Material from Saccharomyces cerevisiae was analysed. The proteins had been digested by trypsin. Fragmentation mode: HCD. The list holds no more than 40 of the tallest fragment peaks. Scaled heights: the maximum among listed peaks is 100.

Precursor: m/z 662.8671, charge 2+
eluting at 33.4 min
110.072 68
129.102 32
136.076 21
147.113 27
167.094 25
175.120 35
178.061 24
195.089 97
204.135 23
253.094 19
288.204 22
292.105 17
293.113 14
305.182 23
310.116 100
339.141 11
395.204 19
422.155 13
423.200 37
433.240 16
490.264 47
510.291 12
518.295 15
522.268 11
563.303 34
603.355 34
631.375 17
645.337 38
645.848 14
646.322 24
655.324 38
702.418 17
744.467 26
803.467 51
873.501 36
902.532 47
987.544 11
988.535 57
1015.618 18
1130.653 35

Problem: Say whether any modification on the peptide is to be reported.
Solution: No, there is none to report.

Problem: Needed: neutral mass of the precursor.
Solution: 1323.720 Da, calculated as (m/z − 1.00728) × 2.

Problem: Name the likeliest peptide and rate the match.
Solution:
  GHDIVTVIGGATGK: 0.99

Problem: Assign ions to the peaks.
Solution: [(147.11, "y1"), (204.14, "y2"), (305.18, "y3"), (433.24, "y5"), (490.26, "y6"), (702.42, "y8"), (803.47, "y9"), (902.53, "y10"), (1015.62, "y11"), (1130.65, "y12"), (195.09, "b2"), (310.12, "b3"), (423.20, "b4"), (522.27, "b5"), (129.10, "y1-H2O"), (292.11, "b3-H2O"), (167.09, "a2"), (395.20, "a4"), (253.09, "internal HD"), (110.07, "Imm-H")]

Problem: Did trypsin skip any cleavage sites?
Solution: There are none.

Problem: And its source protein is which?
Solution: Tyrosine--tRNA ligase, mitochondrial (MSY1, P48527), residues 117 to 130.